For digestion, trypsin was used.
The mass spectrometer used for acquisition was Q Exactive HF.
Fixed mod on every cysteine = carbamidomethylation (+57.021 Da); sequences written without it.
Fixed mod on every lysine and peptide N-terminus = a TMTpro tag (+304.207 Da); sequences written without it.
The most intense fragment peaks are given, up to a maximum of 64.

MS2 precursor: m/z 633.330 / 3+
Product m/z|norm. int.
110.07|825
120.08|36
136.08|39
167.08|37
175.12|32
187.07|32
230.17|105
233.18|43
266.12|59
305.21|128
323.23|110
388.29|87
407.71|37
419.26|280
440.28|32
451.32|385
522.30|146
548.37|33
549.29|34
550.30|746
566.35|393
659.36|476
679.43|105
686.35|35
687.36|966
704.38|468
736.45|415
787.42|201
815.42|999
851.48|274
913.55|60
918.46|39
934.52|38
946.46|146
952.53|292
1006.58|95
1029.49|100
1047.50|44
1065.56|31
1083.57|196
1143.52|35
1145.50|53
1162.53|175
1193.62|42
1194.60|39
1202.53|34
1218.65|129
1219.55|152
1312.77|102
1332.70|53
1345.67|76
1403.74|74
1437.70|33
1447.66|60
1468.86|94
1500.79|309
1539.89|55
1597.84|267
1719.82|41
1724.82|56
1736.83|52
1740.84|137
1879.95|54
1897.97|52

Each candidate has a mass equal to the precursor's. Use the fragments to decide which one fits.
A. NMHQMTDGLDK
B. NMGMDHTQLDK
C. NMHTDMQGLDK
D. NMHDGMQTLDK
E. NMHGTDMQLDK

Select A (NMHQMTDGLDK). Looking at matched b and y ions, we get 16 for A, 7 for B, 10 for C, 8 for D and 8 for E.

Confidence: firm, 99%
Fragment annotation:
y1	451.32
y2	566.35
y3	679.43
y4	736.45
y5	851.48
y6	952.53
y7	1083.57
b1	419.26
b2	550.30
b3	687.36
b4	815.42
b5	946.46
b6	1047.50
b7	1162.53
b8	1219.55
b10	1447.66
y6-H2O	934.52
y7-H2O	1065.56
y8-H2O	1193.62
y8-NH3	1194.60
b6-H2O	1029.49
b7-NH3	1145.50
b8-NH3	1202.53
a2	522.30
a3	659.36
a4	787.42
a5	918.46
parent	1897.97
int HQ	266.12
immonium H	110.07
cleaved tag	305.21